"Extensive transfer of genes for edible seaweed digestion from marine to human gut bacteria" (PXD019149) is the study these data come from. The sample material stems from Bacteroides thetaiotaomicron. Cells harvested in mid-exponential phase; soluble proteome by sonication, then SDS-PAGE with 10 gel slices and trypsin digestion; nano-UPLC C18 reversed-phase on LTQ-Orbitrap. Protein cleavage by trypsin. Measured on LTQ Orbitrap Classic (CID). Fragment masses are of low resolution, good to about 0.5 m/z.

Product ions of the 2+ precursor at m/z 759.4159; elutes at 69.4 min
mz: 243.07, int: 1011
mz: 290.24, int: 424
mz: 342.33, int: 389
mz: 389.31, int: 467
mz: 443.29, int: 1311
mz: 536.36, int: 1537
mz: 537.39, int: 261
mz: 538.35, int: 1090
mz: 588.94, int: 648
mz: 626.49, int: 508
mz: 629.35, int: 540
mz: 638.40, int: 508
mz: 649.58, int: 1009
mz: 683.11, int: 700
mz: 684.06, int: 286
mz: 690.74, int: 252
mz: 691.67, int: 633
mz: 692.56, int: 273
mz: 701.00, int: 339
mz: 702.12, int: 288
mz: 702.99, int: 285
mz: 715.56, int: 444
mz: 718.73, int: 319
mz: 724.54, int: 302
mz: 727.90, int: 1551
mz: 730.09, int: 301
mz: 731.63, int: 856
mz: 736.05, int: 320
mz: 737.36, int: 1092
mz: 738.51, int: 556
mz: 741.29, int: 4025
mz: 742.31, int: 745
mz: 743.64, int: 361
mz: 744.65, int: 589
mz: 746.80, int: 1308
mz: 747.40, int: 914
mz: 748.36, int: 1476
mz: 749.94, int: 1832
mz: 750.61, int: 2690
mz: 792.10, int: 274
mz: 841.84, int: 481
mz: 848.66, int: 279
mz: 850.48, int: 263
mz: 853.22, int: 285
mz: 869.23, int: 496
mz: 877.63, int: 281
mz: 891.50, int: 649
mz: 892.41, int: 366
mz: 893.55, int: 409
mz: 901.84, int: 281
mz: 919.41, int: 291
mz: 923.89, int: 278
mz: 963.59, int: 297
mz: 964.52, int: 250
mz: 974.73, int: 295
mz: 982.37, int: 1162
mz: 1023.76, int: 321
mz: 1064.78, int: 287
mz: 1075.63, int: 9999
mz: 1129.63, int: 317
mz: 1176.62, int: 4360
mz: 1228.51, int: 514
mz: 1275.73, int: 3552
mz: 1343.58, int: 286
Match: IEVTPTEVLFVDR
Reliability: 99%
Lower-ranked matches: none found
Calculated mass: 1516.8137 Da | Mass error: +2.3 ppm | Intensity explained: 53% | Bonds covered: 9 of 12 | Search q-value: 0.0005 | Neutral mass: 1516.817 Da
Marked peaks: 243.07 (b2) | 290.24 (y2) | 342.33 (b3) | 389.31 (y3) | 443.29 (b4) | 536.36 (y4) | 537.39 (y4 isotope) | 538.35 (y9(2+)) | 588.94 (y10(2+)) | 638.40 (y11(2+)) | 649.58 (y5) | 748.36 (y6) | 750.61 (p-18(2+)) | 877.63 (y7) | 1075.63 (y9) | 1129.63 (b10) | 1176.62 (y10) | 1275.73 (y11)